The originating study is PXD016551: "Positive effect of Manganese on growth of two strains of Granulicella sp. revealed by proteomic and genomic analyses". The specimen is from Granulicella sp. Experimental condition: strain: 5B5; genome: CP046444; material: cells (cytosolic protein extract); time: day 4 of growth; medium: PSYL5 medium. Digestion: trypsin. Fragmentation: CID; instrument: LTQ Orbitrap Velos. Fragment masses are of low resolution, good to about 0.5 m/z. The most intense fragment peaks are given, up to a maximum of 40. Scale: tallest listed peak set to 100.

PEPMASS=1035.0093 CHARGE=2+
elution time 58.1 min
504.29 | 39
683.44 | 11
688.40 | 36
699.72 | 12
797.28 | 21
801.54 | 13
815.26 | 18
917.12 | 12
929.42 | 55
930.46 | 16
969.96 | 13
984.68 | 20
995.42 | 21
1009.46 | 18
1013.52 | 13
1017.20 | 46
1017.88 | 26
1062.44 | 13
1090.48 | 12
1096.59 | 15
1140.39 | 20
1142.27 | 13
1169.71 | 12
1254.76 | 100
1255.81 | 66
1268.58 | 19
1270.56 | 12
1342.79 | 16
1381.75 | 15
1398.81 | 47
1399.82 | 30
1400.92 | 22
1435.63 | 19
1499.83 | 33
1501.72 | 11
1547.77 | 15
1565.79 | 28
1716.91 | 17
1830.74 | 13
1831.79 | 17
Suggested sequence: no confident match